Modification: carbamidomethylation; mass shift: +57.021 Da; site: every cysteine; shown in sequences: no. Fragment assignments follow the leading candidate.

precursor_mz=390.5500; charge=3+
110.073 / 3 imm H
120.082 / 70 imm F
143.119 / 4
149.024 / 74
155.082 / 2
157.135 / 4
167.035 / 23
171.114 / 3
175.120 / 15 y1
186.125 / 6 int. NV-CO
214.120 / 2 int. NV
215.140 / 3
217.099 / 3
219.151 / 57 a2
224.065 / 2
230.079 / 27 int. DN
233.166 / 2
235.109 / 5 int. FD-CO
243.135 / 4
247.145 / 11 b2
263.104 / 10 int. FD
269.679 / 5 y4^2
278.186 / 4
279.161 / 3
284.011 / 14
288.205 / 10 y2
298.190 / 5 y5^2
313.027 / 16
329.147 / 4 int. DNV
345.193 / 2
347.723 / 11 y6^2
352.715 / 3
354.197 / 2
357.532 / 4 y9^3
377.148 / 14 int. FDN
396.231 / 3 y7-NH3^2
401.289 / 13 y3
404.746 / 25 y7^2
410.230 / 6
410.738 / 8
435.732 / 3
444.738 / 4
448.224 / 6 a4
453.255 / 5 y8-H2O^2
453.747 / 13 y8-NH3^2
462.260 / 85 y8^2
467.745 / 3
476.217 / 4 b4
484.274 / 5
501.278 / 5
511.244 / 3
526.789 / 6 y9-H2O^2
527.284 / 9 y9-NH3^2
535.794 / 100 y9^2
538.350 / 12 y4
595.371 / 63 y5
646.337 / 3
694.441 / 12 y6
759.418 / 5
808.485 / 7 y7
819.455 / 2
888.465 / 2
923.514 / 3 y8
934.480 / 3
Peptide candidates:
#1 VFDNVGHLIR [90%]
PTMs: none; Elemental formula: C53H84N16O14; Matched intensity: 74%; Protein: SHC-transforming protein 4 (SHC4, Q6S5L8); Protein positions: 586-595; Taxon: Homo sapiens; Order not fixed by the main ion series: none

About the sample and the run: Sample species: Homo sapiens. Ion dissociation was performed by HCD.